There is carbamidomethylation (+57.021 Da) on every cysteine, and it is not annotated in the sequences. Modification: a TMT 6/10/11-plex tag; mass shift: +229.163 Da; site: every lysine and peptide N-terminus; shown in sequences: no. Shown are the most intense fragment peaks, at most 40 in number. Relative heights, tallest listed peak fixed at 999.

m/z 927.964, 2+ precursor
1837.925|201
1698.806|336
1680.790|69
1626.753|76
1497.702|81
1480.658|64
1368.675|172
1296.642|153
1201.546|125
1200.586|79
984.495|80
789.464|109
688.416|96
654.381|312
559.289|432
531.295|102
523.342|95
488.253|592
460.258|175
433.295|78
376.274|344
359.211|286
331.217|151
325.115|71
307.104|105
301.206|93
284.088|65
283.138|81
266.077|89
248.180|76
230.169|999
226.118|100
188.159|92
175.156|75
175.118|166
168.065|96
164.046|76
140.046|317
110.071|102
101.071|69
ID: EEAPSGASQDMFK - firm, 99%
Elemental formula: C74[13C]8H129N17[15N]2O27S
Calculated mass: 1853.9235 Da
Matched intensity: 57%
Protein's organism: Nematostella vectensis
Peak annotations:
376.274  y1+
523.342  y2+
654.381  y3+
984.495  y6+
1296.642  y10+
359.211  b1+
488.253  b2+
559.289  b3+
1201.546  b10+
331.217  a1+
460.258  a2+
531.295  a3+
101.071  imm Q
230.169  whole tag

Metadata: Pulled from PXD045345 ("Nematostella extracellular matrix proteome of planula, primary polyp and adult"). Source species: Nematostella vectensis. Recorded for this sample: material: decellularized mesoglea (extracellular matrix). For digestion, trypsin was used. Measured on Q Exactive.